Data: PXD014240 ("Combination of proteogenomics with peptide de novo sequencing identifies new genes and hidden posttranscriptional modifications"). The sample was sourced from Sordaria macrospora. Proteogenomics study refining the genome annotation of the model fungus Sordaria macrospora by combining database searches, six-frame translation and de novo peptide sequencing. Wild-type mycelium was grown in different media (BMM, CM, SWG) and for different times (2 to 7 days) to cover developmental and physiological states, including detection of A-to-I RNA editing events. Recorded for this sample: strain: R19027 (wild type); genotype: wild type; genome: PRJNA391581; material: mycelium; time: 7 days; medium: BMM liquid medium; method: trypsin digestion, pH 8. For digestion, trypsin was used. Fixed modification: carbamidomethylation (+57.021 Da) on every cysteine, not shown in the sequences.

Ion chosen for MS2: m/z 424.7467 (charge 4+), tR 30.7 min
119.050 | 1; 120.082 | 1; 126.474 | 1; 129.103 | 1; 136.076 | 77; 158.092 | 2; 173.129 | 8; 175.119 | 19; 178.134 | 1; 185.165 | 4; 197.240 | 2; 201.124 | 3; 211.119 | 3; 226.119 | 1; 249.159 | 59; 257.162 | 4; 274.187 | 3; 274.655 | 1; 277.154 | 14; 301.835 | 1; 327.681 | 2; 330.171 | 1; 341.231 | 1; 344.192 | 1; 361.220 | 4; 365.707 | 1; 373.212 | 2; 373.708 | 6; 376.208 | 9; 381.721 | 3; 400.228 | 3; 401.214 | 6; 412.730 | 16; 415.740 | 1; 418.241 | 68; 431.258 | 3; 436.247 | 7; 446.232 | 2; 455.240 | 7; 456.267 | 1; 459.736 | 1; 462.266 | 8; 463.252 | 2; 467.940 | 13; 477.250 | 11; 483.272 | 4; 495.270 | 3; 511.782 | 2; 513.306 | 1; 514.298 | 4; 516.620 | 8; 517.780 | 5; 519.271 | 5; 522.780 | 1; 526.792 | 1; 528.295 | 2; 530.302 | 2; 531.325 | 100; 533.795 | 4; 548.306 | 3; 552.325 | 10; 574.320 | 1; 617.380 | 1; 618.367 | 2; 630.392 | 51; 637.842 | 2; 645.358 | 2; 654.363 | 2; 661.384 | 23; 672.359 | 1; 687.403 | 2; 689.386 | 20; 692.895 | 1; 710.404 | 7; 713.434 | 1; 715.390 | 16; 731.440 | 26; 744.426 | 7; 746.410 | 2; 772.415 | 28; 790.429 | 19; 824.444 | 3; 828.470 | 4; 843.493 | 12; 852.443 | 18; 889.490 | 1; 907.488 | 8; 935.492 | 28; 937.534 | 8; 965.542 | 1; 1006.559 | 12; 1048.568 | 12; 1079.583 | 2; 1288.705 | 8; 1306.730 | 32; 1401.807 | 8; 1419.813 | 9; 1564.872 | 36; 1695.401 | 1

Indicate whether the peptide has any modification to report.
No, none to report.

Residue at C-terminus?
Arginine, written R.

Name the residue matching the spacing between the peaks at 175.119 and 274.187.
Peak-to-peak difference 99.068; matches valine (V), residue mass 99.068.

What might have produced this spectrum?
* LYLARPNHTVIGSVR	confident, 99%

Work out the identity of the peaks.
136.076 imm(Y), 158.092 y1-NH3, 173.129 internal-TV-CO, 175.119 y1, 201.124 internal-TV, 249.159 a2, 257.162 y2-NH3, 274.187 y2, 277.154 b2, 341.231 internal-LAR, 344.192 y3-NH3, 361.220 y3, 400.228 y4-H2O, 401.214 y4-NH3, 418.241 y4, 436.247 y12^3, 483.272 b8^2, 513.306 y5-H2O, 514.298 y5-NH3, 528.295 y14^3, 531.325 y5, 533.795 b9^2, 574.320 b10-H2O^2, 617.380 b5, 630.392 y6, 645.358 y12-NH3^2, 710.404 y13^2, 713.434 y7-H2O, 731.440 y7, 828.470 b7, 1048.568 b9-H2O, 1079.583 y10, 1306.730 y12, 1401.807 y13-H2O, 1419.813 y13, 1564.872 y14-H2O

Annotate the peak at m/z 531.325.
The ion observed at m/z 531.325 is y5. It represents the last 5 residues (IGSVR), charge 1+.

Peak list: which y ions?
y1, y2, y3, y4, y5, y6, y7, y10, y12, y13 and y14.

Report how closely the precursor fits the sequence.
The calculated value is m/z 424.7468, and the resulting error is -0.2 ppm.

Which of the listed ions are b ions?
b2, b5, b7, b8 and b9.